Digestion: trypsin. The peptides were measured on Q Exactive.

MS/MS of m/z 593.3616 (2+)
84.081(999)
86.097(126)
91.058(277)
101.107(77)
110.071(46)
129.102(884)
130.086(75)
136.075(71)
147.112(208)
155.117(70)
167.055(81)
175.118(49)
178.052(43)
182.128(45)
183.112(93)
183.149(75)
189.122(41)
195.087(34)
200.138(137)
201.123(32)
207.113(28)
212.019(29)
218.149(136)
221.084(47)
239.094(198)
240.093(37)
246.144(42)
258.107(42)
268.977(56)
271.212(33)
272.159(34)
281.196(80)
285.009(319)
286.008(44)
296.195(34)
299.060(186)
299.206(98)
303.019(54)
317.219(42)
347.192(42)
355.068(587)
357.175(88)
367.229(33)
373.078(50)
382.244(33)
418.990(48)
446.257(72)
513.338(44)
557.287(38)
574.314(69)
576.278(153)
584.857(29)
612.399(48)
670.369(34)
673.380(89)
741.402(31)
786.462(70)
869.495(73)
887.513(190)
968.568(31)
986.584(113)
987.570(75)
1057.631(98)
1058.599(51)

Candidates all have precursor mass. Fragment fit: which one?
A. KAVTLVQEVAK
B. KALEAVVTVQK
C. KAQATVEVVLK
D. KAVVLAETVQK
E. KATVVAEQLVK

A = KAVTLVQEVAK. Looking at matched b and y ions, we get 16 for A, 4 for B, 4 for C, 6 for D and 5 for E.

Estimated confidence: confident
Peaks accounted for:
ion	m/z
immonium K-NH3	84.081
y_1-H2O	129.102
y_1	147.112
y_8	887.513
b_2	200.138
y_2	218.149
immonium L/I	86.097
y_9	986.584
y_10	1057.631
b_3	299.206
b_2-NH3	183.112
y_6	673.380
int. VQE	357.175
b_3-H2O	281.196
a_1	101.107
y_1-NH3	130.086
b_8	869.495
y_4	446.257
y_7	786.462
y_5	574.314
b_6	612.399
b_2-H2O	182.128
b_5	513.338
y_3	317.219
y_5-NH3	557.287
int. AVT	272.159
a_3	271.212
b_4-H2O	382.244
y_2-NH3	201.123
b_9	968.568
prec-NH3++	584.857